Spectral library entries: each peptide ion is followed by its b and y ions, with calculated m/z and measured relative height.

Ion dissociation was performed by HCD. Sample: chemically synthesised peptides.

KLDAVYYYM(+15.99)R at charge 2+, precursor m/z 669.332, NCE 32
175.119 20 y1
242.186 34 b2
322.154 4 y2
357.213 42 b3
428.250 20 b4
485.218 14 y3
527.319 33 b5
648.281 32 y4
690.382 12 b6
811.344 94 y5
853.445 9 b7
910.413 39 y6
981.450 46 y7
1016.509 5 b8
1096.477 100 y8
1209.561 42 y9

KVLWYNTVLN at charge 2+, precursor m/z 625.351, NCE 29
133.061 37 y1
228.171 6 b2
246.145 36 y2
341.255 21 b3
345.213 2 y3
402.724 6 b6++
453.248 37 b7++
502.782 5 b8++
527.334 22 b4
559.324 4 b9++
690.397 14 b5
804.440 16 b6
905.488 75 b7
1004.556 100 b8
1117.641 22 b9

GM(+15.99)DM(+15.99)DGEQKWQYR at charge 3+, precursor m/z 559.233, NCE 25
175.119 2 y1
205.064 12 b2
320.091 4 b3
326.664 1 y4++
338.182 2 y2
390.711 3 y5++
454.741 4 y6++
466.241 5 y3
467.126 1 b4
512.689 1 b9++
519.262 1 y7++
547.773 13 y8++
582.153 1 b5
605.286 12 y9++
652.320 11 y4
678.804 17 y10++
736.317 100 y11++
768.217 1 b7
780.415 2 y5
896.276 1 b8
908.474 1 y6
1209.565 1 y9

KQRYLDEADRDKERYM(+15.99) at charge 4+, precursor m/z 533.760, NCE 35
166.053 12 y1
207.135 2 b3++
288.666 2 b4++
329.117 2 y2
345.208 5 b5++
402.722 11 b6++
425.886 2 b10+++
443.535 1 y10+++
464.229 6 b11+++
467.243 2 b7++
481.877 2 y11+++
485.218 3 y3
502.762 3 b8++
507.245 13 y7++
560.275 6 b9++
564.759 4 y8++
600.277 15 y9++
625.960 12 y14+++
664.799 30 y10++
668.646 100 y15+++
695.839 2 b11++
722.312 22 y11++
742.355 5 y5
778.854 3 y12++
857.382 2 y6
860.386 2 y13++

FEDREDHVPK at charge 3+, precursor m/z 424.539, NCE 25
147.113 10 y1
240.650 11 y4++
244.166 69 y2
277.118 15 b2
298.164 9 y5++
339.148 1 b5++
343.234 10 y3
392.145 3 b3
396.662 5 b6++
440.735 9 y7++
465.191 51 b7++
480.293 6 y4
498.249 71 y8++
514.725 25 b8++
562.770 100 y9++
677.289 5 b5
792.316 12 b6
929.375 13 b7
1028.443 3 b8

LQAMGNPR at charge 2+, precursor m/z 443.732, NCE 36
175.119 5 y1
242.150 21 b2
272.172 18 y2
287.642 1 y5++
313.187 5 b3
386.215 3 y3
443.236 27 y4
574.277 29 y5
645.314 100 y6
773.372 8 y7

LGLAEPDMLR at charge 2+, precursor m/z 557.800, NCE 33
171.113 17 b2
175.119 7 y1
284.197 36 b3
288.203 3 y2
316.165 6 y5++
355.234 4 b4
380.687 1 y6++
416.205 1 y7++
419.243 16 y3
472.747 1 y8++
484.277 2 b5
534.270 3 y4
631.323 100 y5
760.366 33 y6
827.397 1 b8
831.403 58 y7
944.487 7 y8
1001.508 23 y9